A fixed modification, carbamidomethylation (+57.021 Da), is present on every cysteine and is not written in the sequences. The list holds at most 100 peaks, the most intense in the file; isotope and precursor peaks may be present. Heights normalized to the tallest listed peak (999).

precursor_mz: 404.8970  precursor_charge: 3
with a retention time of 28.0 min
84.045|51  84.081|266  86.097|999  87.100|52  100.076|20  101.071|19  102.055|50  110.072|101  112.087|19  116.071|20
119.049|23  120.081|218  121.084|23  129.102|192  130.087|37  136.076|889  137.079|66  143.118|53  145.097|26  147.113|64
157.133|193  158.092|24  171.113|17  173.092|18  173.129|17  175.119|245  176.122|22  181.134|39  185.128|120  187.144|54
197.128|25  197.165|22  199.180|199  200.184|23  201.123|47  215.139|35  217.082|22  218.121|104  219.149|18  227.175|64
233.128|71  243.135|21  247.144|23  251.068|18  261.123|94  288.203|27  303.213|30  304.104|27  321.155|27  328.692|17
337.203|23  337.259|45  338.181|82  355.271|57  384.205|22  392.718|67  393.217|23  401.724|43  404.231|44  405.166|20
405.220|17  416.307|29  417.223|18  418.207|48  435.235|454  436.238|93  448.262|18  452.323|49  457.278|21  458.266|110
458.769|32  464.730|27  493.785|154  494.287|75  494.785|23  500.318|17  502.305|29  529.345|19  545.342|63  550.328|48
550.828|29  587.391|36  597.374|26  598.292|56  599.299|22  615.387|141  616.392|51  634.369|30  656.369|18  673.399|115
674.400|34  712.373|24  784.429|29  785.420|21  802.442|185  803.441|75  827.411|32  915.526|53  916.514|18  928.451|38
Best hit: KLLPYYPYR, probability 99%
Monoisotopic mass: 1211.6703 Da | Intensity explained: 52% | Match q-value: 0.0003 | Observed mass: 1211.669 Da | Stretches of unproven order: K1-L3
Peak assignments: 84.081 = K-NH3 immonium | 86.097 = L/I immonium | 87.100 = L/I immonium iso1 | 112.087 = R-NH3 immonium | 136.076 = Y immonium | 137.079 = Y immonium iso1 | 158.092 = y1-NH3 | 175.119 = y1 | 176.122 = y1 iso1 | 218.121 = y3 2+ | 233.128 = int. PY-CO | 261.123 = int. PY | 321.155 = y2-NH3 | 337.259 = b3-H2O | 338.181 = y2 | 355.271 = b3 | 417.223 = y3-H2O | 418.207 = y3-NH3 | 435.235 = y3 | 436.238 = y3 iso1 | 452.323 = b4 | 587.391 = a5 | 597.374 = b5-H2O | 615.387 = b5 | 616.392 = b5 iso1
Likely also present: ILALEQELKR (3+), giving 227.175 = b2 | 303.213 = y2 | 545.342 = y4 | 673.399 = y5 | 802.442 = y6 | 915.526 = y7

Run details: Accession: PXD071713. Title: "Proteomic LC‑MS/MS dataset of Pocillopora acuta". Species sampled: Pocillopora acuta. Sample conditions: material: whole larvae (pool of 10); time: planula larva. Proteins were cut into peptides with trypsin. Tandem mass spectra were obtained on Q Exactive HF by means of HCD fragmentation.